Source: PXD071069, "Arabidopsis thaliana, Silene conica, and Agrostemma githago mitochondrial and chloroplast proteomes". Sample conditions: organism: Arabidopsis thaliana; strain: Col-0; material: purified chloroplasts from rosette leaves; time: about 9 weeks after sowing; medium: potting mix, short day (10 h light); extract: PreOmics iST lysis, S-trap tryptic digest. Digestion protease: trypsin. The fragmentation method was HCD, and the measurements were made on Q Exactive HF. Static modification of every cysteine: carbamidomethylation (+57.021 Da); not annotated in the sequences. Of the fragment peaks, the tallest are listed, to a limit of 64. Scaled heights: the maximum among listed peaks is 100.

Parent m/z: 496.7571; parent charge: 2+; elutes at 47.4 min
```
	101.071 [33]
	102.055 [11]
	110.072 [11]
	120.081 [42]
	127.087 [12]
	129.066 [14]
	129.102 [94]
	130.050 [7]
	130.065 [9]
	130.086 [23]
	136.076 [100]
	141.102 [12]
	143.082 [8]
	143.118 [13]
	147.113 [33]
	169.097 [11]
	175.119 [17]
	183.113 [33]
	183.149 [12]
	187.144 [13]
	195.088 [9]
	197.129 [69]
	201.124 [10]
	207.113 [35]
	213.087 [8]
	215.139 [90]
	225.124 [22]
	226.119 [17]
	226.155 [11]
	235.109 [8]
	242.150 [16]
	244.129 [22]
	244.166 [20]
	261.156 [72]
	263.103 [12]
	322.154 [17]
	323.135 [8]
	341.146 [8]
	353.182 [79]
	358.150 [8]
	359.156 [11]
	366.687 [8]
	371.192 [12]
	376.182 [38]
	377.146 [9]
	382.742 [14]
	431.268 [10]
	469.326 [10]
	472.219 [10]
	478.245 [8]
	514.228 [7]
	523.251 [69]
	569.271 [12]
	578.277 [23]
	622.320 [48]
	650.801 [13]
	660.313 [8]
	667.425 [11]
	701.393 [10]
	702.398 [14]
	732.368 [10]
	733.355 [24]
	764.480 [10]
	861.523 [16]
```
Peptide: ELQVFDNK
Confidence: 99%
Not ruled out: none
Molecular formula: C44H69N11O15 | Intensity explained: 53% | Bond coverage: 5 of 7 | Measured neutral mass: 991.500 Da
Fragment annotation:
129.102 y1-H2O
215.139 a2
353.182 b3-H2O
261.156 y2
523.251 y4
622.320 y5
120.081 imm(F)
376.182 y3
101.071 imm(Q)
147.113 y1
733.355 y6-NH3
130.086 y1-NH3
244.129 y2-NH3
225.124 b2-H2O
242.150 internal LQ
263.103 internal FD
371.192 b3
359.156 y3-NH3
102.055 a1
377.146 internal FDN
235.109 internal FD-CO
366.687 y6-H2O++